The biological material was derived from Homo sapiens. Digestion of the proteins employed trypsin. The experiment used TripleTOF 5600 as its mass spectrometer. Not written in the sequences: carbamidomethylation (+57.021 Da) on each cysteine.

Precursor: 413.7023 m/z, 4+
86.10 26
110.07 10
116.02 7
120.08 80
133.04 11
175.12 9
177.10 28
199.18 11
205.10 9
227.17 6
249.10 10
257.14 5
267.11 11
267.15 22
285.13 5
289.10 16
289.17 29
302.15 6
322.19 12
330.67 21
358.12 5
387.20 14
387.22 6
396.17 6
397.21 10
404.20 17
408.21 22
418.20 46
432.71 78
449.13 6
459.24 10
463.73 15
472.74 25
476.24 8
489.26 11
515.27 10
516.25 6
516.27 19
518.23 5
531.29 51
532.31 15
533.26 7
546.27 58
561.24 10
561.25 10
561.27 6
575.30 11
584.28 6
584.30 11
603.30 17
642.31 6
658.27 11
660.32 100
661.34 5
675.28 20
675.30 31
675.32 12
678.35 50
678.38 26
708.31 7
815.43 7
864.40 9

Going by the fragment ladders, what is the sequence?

The precursor sits at m/z 413.7023 with charge 4+, so the neutral mass is 1650.780 Da.

y series, reading in from the C-terminus, initial value water plus a proton (19.018):
y1 175.12: +156.10 = R
y2 322.19: +147.07 = F
y3 459.24: +137.05 = H
y4 516.27: +57.03 = G
y5 603.30: +87.03 = S
y6 660.32: +57.02 = G
y8 864.40: +204.08 = possibly F + G (order not shown)
Gap between the last y ion and the whole peptide (MH+): 787.39 = a gap (residues unknown)

Reading the b ions from the N-terminus, with a proton (1.007) as the start:
b2 227.17: +226.16 = maybe L/I + L/I
b3 387.20: +160.03 = C(+57.02)
b4 515.27: +128.07 = Q
b5 675.30: +160.03 = C(+57.02)

Given the precursor mass, the b ion at 675.30 and the y ion at 864.40 break bonds that are 113.09 apart: L/I

The steps fix [226.16]CQCL[204.08]GSGHFR, where a mass stands for residues that they leave open. Each L may be isoleucine.

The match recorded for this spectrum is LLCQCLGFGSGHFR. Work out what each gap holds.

226.16 = LL (calculated 226.168)
204.08 = GF (calculated 204.090)
Whole peptide: calculated 1650.776 Da, measured 1650.780.

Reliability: 0.99
What each peak is: 86.10 is imm L/I; 110.07 is imm H; 120.08 is imm F; 133.04 is imm C(cam); 175.12 is y1; 177.10 is internal-GF-CO; 199.18 is a2; 205.10 is internal-GF; 227.17 is b2; 257.14 is internal-HF-CO; 285.13 is internal-HF; 289.10 is internal-CQ; 302.15 is y5^2; 322.19 is y2; 330.67 is y6^2; 387.20 is b3; 404.20 is y7^2; 432.71 is y8^2; 449.13 is internal-CQC; 459.24 is y3; 489.26 is y9^2; 515.27 is b4; 516.27 is y4; 603.30 is y5; 642.31 is y6-H2O; 658.27 is b5-NH3; 660.32 is y6; 675.30 is b5; 864.40 is y8